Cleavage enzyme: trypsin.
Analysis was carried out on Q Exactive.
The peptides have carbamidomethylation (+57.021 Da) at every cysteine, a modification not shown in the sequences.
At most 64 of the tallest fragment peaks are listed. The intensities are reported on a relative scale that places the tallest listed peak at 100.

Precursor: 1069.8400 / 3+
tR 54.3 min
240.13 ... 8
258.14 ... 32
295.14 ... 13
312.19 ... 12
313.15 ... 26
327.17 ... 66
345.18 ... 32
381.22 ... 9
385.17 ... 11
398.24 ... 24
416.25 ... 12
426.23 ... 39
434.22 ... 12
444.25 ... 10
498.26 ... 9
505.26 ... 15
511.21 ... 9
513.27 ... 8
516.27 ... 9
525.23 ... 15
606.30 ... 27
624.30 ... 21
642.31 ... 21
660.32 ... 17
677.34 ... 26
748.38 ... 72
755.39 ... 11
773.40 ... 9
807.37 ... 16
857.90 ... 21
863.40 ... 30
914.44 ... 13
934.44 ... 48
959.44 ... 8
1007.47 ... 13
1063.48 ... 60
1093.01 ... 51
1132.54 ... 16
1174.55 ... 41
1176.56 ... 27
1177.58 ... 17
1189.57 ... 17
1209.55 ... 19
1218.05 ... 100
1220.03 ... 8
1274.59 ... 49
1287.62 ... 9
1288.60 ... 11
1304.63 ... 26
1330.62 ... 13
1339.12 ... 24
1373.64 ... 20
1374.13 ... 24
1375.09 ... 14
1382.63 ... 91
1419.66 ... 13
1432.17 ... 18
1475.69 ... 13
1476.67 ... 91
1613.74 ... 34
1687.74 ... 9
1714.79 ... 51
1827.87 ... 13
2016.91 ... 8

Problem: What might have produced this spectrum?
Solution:
1. SGLSVSEISYGNWITHGDQIEADAATACVR - 0.99

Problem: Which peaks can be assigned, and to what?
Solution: 434.22 is y3, 505.26 is y4, 606.30 is y5, 677.34 is y6, 748.38 is y7, 863.40 is y8, 934.44 is y9, 1063.48 is y10, 1176.56 is y11, 1304.63 is y12, 1419.66 is y13, 1476.67 is y14, 1613.74 is y15, 807.37 is y15 2+, 1714.79 is y16, 857.90 is y16 2+, 1827.87 is y17, 914.44 is y17 2+, 1007.47 is y18 2+, 1093.01 is y20 2+, 1174.55 is y21 2+, 1218.05 is y22 2+, 1274.59 is y23 2+, 1339.12 is y24 2+, 1382.63 is y25 2+, 1432.17 is y26 2+, 1475.69 is y27 2+, 258.14 is b3, 345.18 is b4, 444.25 is b5, 660.32 is b7, 773.40 is b8, 295.14 is y5-NH3 2+, 1209.55 is y22-NH3 2+, 1330.62 is y24-NH3 2+, 1373.64 is y25-H2O 2+, 1374.13 is y25-NH3 2+, 240.13 is b3-H2O, 327.17 is b4-H2O, 426.23 is b5-H2O, 513.27 is b6-H2O, 642.31 is b7-H2O, 755.39 is b8-H2O, 416.25 is a5

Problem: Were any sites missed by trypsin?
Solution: Count: 0.

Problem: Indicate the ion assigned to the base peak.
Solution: Peak m/z 1218.05 -> y22 2+: the last 22 residues (SYGNWITHGDQIEADAATACVR), charge 2+.